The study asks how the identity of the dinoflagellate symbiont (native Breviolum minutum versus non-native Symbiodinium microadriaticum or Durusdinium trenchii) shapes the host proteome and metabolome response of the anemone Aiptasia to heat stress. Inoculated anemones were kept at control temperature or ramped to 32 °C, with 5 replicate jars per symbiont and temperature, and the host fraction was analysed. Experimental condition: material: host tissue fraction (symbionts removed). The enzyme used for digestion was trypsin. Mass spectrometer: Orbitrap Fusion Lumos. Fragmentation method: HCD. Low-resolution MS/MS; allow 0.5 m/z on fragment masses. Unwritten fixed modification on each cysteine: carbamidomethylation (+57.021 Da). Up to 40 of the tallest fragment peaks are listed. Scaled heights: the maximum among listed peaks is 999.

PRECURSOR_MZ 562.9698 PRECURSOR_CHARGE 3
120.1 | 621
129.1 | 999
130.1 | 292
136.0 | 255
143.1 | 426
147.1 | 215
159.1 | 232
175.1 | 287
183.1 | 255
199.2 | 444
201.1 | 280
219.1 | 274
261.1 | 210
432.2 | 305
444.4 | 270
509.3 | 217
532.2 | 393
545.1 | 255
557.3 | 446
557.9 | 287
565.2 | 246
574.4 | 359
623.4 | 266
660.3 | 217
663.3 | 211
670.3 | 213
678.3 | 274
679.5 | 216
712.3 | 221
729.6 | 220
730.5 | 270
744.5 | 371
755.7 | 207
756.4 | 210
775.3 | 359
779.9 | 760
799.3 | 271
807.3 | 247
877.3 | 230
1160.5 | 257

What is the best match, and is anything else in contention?
1. KAELLDEIDKLEDR: 0.99

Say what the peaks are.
{"y1": 175.1, "b2-NH3": 183.1, "y8 2+": 509.3, "y4": 532.2, "prec-H2O 3+": 557.3, "y9-H2O 2+": 557.9, "y10 2+": 623.4, "y5": 660.3, "b6": 670.3, "y12 2+": 744.5, "y6": 775.3, "y13 2+": 779.9, "b7": 799.3}

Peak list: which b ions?
b6 and b7.